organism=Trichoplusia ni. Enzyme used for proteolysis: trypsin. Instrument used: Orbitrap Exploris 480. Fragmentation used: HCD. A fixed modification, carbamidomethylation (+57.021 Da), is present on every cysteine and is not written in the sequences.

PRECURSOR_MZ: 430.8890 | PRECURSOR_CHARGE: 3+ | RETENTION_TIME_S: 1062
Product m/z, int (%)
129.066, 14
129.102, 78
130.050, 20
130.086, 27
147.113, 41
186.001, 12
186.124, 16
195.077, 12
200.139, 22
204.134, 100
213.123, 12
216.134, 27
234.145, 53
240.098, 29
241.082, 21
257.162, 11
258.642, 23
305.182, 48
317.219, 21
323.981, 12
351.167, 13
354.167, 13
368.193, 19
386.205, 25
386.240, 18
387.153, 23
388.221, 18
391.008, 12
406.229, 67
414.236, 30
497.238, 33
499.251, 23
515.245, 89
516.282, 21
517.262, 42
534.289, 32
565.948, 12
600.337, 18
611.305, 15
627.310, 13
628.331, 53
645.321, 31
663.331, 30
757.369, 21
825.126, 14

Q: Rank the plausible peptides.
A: KQEELEQTASK (0.99)

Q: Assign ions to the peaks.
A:
| m/z | ion |
|---|---|
| 147.113 | y1 |
| 234.145 | y2 |
| 305.182 | y3 |
| 406.229 | y4 |
| 534.289 | y5 |
| 663.331 | y6 |
| 257.162 | b2 |
| 386.205 | b3 |
| 515.245 | b4 |
| 628.331 | b5 |
| 757.369 | b6 |
| 129.102 | y1-18 |
| 130.086 | y1-17 |
| 216.134 | y2-18 |
| 388.221 | y4-18 |
| 516.282 | y5-18 |
| 517.262 | y5-17 |
| 258.642 | y5-18^2+ |
| 645.321 | y6-18 |
| 368.193 | b3-18 |
| 497.238 | b4-18 |
| 611.305 | b5-17 |
| 600.337 | a5 |
| 387.153 | internal QEE |

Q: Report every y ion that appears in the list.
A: y1, y2, y3, y4, y5 and y6.

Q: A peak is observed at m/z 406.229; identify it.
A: The peak at m/z 406.229 is assigned to y4, which represents the last 4 residues (TASK), charge 1+.